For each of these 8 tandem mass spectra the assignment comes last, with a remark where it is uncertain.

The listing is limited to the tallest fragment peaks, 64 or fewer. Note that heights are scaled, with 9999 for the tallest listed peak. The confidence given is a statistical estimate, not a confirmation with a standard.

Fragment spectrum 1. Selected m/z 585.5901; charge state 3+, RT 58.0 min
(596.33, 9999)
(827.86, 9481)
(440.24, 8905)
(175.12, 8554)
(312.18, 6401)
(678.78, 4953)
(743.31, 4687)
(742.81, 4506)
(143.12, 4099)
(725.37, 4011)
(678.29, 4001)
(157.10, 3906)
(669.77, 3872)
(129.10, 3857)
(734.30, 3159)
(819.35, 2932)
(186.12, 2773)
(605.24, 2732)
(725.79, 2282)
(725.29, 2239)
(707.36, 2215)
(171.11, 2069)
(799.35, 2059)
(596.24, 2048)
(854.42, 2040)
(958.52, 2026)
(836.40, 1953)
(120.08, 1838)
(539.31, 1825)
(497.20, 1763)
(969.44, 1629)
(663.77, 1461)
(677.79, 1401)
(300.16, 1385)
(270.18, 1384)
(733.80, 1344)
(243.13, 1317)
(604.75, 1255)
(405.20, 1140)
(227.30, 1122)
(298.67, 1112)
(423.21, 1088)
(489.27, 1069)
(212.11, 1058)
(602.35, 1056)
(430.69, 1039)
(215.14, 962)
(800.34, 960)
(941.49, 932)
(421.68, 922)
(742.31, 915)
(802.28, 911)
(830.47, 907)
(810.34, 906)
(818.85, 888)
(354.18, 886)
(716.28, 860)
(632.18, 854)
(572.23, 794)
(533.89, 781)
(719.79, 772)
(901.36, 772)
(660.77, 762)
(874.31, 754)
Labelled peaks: 175.12 is y1 +R, 312.18 is y2 +H, 440.24 is y3 +Q, 539.31 is y4 +V, 596.33 is y5 +G, 298.67 is y5++, 725.37 is y6 +E, 854.42 is y7 +E, 497.20 is y8++ +D[+23.9581], 605.24 is y10++ +SE, 678.78 is y11++ +F, 157.10 is b2 +VG, 270.18 is b3 +I, 901.36 is b8, 423.21 is y3-NH3, 212.11 is y3-NH3++, 707.36 is y6-H2O, 354.18 is y6-H2O++, 836.40 is y7-H2O, 596.24 is y10-H2O++, 669.77 is y11-H2O++, 734.30 is y12-H2O++, 819.35 is y14-H2O++, 129.10 is a2, 143.12 is int. GI-CO, 171.11 is int. GI, 215.14 is int. IE-CO, 243.13 is int. IE, 300.16 is int. GIE, 120.08 is immonium F
Possible identities:
#1 VGIEFSEDEEGVQHR and an aluminium ion in place of three protons (+23.958 Da), position not fixed by the fragments - 0.90
Measured neutral mass: 1753.748 Da

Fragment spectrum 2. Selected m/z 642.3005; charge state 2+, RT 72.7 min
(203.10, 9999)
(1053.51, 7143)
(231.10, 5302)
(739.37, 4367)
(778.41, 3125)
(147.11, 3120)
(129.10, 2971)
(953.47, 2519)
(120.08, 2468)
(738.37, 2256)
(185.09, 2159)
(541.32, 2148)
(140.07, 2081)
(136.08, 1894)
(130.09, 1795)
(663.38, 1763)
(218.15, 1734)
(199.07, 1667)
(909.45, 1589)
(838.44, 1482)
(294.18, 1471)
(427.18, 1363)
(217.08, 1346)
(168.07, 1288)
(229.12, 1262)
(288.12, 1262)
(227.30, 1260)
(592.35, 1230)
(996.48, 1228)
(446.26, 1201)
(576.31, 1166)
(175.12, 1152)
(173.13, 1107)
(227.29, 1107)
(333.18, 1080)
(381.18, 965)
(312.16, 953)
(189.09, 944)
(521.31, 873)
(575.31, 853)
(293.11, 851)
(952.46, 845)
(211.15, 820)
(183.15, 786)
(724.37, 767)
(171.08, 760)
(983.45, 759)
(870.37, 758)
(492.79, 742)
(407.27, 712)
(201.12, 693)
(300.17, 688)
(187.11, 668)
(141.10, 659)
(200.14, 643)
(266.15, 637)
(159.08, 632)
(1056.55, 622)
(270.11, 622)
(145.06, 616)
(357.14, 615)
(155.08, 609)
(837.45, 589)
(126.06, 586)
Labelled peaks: 147.11 is y1 +K, 294.18 is y2 +F, 407.27 is y3 +L, 521.31 is y4 +N, 592.35 is y5 +A, 663.38 is y6 +A, 778.41 is y7 +D, 909.45 is y8 +M, 996.48 is y9 +S, 1053.51 is y10 +G, 231.10 is b2 +TE, 288.12 is b3 +G, 129.10 is y1-H2O, 130.09 is y1-NH3, 270.11 is b3-H2O, 357.14 is b4-H2O, 203.10 is a2, 145.06 is int. GS, 120.08 is immonium F
Possible identities:
#1 TEGSMDAANLFK - 0.99
Chemical formula: C54H86N14O20S
Mass error: +0.1 ppm
Measured neutral mass: 1282.586 Da

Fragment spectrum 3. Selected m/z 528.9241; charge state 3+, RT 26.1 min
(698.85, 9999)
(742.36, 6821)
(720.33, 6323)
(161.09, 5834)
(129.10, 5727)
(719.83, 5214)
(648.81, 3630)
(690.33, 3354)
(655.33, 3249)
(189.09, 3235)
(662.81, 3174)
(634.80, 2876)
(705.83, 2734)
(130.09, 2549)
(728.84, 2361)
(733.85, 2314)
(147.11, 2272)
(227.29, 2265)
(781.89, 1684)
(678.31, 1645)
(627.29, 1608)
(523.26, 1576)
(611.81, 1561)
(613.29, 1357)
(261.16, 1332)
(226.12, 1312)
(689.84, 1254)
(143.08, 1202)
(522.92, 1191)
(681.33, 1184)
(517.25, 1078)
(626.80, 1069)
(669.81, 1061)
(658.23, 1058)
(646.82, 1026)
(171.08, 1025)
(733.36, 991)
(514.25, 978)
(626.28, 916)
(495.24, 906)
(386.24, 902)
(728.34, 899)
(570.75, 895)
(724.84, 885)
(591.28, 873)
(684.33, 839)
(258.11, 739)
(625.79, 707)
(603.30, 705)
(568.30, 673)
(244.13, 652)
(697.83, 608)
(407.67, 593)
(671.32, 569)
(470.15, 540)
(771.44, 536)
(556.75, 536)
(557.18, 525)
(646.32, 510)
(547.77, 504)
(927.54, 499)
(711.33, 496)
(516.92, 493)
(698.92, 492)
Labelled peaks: 147.11 is y1 +K, 261.16 is y2 +N, 771.44 is y7, 927.54 is y8 +R, 568.30 is y10++ +AD[+21.9819], 611.81 is y11++ +S, 655.33 is y12++ +S, 698.85 is y13++ +S, 742.36 is y14++ +S, 495.24 is y14+++, 189.09 is b2 +TS, 658.23 is b7, 407.67 is b8++ +R, 570.75 is b11++ +PQT, 627.29 is b12++ +L, 662.81 is b13++ +A, 719.83 is b14++ +N, 129.10 is y1-H2O, 130.09 is y1-NH3, 244.13 is y2-NH3, 603.30 is y11-NH3++, 646.32 is y12-H2O++, 646.82 is y12-NH3++, 689.84 is y13-H2O++, 690.33 is y13-NH3++, 733.36 is y14-H2O++, 733.85 is y14-NH3++, 171.08 is b2-H2O, 258.11 is b3-H2O, 711.33 is b14-NH3++, 161.09 is a2, 522.92 is precursor-H2O+++, 523.26 is precursor-NH3+++, 226.12 is int. PQ, 720.33 is b14++ isotope
Possible identities:
#1 TSSSSADRPQTLANK with a sodium ion in place of a proton (+21.982 Da) (unlocalised) - 0.90
Measured neutral mass: 1583.750 Da

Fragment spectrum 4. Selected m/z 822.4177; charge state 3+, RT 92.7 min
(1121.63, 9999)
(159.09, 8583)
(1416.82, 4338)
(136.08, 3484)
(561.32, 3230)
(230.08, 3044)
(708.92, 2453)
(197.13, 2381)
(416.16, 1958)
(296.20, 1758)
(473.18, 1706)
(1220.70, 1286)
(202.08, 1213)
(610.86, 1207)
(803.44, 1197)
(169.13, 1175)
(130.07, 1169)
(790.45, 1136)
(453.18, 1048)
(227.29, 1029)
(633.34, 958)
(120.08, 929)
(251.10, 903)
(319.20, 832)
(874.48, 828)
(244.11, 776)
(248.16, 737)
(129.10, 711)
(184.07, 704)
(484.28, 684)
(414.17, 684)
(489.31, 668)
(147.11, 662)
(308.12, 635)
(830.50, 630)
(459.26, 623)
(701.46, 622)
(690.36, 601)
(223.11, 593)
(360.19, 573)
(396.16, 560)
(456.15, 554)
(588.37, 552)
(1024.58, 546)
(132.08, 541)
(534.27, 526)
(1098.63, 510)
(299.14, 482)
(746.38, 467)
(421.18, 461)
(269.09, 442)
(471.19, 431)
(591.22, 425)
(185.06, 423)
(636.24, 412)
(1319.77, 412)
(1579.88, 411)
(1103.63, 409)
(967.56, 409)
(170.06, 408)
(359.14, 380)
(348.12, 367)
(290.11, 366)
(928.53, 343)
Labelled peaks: 147.11 is y1 +K, 248.16 is y2 +T, 319.20 is y3 +A, 489.31 is y5 +GI, 588.37 is y6 +V, 701.46 is y7 +I, 830.50 is y8 +E, 967.56 is y9 +H, 484.28 is y9++, 1024.58 is y10 +G, 1121.63 is y11 +P, 561.32 is y11++, 1220.70 is y12 +V, 610.86 is y12++, 1319.77 is y13 +V, 1416.82 is y14 +P, 708.92 is y14++, 1579.88 is y15 +Y, 790.45 is y15++, 230.08 is b2 +ND, 416.16 is b3 +W, 473.18 is b4 +G, 636.24 is b5 +Y, 129.10 is y1-H2O, 1103.63 is y11-H2O, 456.15 is b4-NH3, 202.08 is a2, 169.13 is int. PV-CO, 197.13 is int. PV, 223.11 is int. YS-CO, 244.11 is int. WG, 251.10 is int. YS, 290.11 is int. GYS-H2O, 296.20 is int. PVV, 308.12 is int. GYS, 359.14 is int. DWG, 360.19 is int. YPV, 396.16 is int. YSY-H2O, 414.17 is int. YSY, 421.18 is int. PGHE, 459.26 is int. YPVV, 471.19 is int. GYSY, 534.27 is int. PGHEI, 633.34 is int. PGHEIV, 136.08 is immonium Y, 159.09 is immonium W
Possible identities:
#1 NDWGYSYYPVVPGHEIVGIATK - 0.90
Chemical formula: C116H165N27O33
Mass error: +10.1 ppm
Measured neutral mass: 2464.231 Da

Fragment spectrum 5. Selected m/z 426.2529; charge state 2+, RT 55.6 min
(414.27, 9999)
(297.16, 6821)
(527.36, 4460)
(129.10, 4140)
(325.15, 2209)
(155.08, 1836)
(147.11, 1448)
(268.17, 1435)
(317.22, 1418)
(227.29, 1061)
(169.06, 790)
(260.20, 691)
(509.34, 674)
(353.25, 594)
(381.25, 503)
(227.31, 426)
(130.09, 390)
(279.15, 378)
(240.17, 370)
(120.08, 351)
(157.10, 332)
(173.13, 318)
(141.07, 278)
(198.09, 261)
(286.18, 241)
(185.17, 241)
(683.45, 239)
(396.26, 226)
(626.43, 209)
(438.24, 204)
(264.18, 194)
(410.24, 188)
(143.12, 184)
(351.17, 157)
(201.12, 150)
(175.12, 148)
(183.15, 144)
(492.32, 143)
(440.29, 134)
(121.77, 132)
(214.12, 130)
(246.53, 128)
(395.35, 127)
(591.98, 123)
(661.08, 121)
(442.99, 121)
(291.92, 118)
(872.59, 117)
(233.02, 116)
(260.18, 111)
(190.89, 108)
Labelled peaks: 147.11 is y1 +K, 260.20 is y2 +I, 317.22 is y3 +G, 414.27 is y4 +P, 527.36 is y5 +L, 264.18 is y5++, 626.43 is y6 +V, 683.45 is y7 +G, 169.06 is b2 +[-18.0106]-EG, 325.15 is b4 +GV, 438.24 is b5 +L, 129.10 is y1-H2O, 130.09 is y1-NH3, 396.26 is y4-H2O, 141.07 is a2, 198.09 is a3, 297.16 is a4, 410.24 is a5, 155.08 is int. PG, 157.10 is int. GV, 214.12 is int. GGV, 268.17 is int. LPG, 381.25 is int. LPGI
Possible identities:
#1 [-18.0106]-EGGVLPGIK - 0.75
Measured neutral mass: 850.491 Da

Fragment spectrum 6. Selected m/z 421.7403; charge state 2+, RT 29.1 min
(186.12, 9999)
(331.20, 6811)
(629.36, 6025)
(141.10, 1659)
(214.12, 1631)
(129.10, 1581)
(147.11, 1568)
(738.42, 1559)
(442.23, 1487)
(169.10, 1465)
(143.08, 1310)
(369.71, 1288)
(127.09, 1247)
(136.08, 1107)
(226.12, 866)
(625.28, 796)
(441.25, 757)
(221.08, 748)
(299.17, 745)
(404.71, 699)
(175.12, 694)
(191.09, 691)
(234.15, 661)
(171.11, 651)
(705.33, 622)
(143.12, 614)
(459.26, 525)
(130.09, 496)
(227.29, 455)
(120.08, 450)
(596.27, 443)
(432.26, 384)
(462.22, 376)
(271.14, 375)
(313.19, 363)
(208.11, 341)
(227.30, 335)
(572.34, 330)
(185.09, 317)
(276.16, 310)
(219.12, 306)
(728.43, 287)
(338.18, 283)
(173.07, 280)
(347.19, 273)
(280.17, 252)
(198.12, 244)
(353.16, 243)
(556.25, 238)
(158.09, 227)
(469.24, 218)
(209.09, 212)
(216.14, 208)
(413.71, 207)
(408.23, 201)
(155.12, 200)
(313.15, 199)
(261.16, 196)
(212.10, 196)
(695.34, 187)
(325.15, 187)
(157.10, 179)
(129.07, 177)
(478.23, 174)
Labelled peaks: 147.11 is y1 +K, 234.15 is y2 +S, 331.20 is y3 +P, 459.26 is y4 +Q, 572.34 is y5 +I, 629.36 is y6 +G, 728.43 is y7 +V, 214.12 is b2 +NV, 271.14 is b3 +G, 129.10 is y1-H2O, 130.09 is y1-NH3, 216.14 is y2-H2O, 313.19 is y3-H2O, 441.25 is y4-H2O, 442.23 is y4-NH3, 186.12 is a2, 143.12 is int. GI-CO, 157.10 is int. VG, 171.11 is int. GI, 185.09 is int. PS, 198.12 is int. QP-CO, 226.12 is int. QP, 299.17 is int. GIQ, 313.15 is int. QPS
Possible identities:
#1 NVGIQPSK - 0.99
Chemical formula: C36H63N11O12
Mass error: +0.3 ppm
Measured neutral mass: 841.466 Da

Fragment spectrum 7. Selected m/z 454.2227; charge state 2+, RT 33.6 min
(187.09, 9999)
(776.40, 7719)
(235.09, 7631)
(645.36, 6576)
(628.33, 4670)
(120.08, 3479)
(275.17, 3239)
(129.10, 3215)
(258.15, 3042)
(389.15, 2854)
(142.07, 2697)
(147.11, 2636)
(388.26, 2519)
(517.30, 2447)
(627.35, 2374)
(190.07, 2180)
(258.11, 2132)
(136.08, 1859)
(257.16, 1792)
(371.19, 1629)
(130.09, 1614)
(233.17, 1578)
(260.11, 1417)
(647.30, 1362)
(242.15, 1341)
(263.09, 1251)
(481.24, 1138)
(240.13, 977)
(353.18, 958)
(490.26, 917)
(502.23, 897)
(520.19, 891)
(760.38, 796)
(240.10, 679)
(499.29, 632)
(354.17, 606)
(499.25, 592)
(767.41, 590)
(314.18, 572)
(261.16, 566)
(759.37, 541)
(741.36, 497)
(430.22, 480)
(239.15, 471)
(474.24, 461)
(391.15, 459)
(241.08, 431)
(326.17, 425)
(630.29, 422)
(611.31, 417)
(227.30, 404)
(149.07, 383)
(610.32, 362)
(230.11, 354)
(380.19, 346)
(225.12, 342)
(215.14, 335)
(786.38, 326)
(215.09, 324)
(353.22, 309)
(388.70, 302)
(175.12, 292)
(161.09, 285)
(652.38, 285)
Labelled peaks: 147.11 is y1 +K, 275.17 is y2 +Q, 388.26 is y3 +I, 517.30 is y4 +E, 645.36 is y5 +Q, 776.40 is y6 +M, 388.70 is y6++, 263.09 is b2 +MM, 391.15 is b3 +Q, 520.19 is b4 +E, 129.10 is y1-H2O, 130.09 is y1-NH3, 257.16 is y2-H2O, 258.15 is y2-NH3, 499.29 is y4-H2O, 627.35 is y5-H2O, 628.33 is y5-NH3, 314.18 is y5-H2O++, 759.37 is y6-NH3, 380.19 is y6-NH3++, 235.09 is a2, 230.11 is int. QE-CO, 240.10 is int. QE-H2O, 242.15 is int. IQ, 258.11 is int. QE, 260.11 is int. MQ, 353.18 is int. QEI-H2O, 371.19 is int. QEI, 389.15 is int. MQE, 499.25 is int. QEIQ, 502.23 is int. MQEI
Possible identities:
#1 MMQEIQK - 0.99
Chemical formula: C37H66N10O12S2
Mass error: +0.6 ppm
Measured neutral mass: 906.431 Da

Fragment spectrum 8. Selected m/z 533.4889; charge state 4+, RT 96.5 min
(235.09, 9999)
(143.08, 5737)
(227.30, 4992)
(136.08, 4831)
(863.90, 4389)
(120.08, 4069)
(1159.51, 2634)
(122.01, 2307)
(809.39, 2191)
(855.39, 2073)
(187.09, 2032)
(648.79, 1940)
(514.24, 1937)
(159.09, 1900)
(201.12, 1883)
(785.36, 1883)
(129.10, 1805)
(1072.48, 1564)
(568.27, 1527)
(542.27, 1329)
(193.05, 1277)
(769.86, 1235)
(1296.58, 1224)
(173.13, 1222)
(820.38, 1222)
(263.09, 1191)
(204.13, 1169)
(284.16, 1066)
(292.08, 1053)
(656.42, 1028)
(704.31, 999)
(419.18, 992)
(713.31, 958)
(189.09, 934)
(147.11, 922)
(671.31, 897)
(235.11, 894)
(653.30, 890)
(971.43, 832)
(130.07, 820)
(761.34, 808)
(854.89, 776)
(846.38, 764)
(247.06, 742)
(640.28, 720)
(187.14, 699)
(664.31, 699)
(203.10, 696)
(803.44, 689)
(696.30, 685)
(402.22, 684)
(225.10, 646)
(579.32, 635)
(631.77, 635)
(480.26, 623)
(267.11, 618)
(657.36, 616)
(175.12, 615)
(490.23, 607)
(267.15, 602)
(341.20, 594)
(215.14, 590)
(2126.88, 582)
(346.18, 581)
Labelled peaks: 147.11 is y1 +K, 204.13 is y2 +G, 341.20 is y3 +H, 542.27 is y5 +SN, 671.31 is y6 +E, 785.36 is y7 +N, 971.43 is y8 +W, 1072.48 is y9 +T, 1159.51 is y10 +S, 1296.58 is y11 +H, 648.79 is y11++, 713.31 is y12++ +E, 769.86 is y13++ +I, 820.38 is y14++ +T, 863.90 is y15++ +S, 143.08 is b2 +AA, 292.08 is b3 +C[+45.9877], 129.10 is y1-H2O, 653.30 is y6-H2O, 640.28 is y11-NH3++, 704.31 is y12-H2O++, 761.34 is y13-NH3++, 854.89 is y15-H2O++, 855.39 is y15-NH3++, 159.09 is immonium W
Possible identities:
#1 AAC[+45.9877]ISTIEHSTWNESNHGK - 0.99
Chemical formula: C88H135N27O31S2
Mass error: +0.3 ppm
Measured neutral mass: 2129.926 Da

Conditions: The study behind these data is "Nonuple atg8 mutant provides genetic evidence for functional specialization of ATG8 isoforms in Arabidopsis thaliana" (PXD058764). Organism of origin: Arabidopsis thaliana. Sample details: strain: Col-0; material: seedlings, 7-day-old; extract: streptavidin pull-down of biotinylated proteins, on-bead trypsin digest. The protease used was trypsin. Fragmentation by HCD; spectra measured on Orbitrap Exploris 480.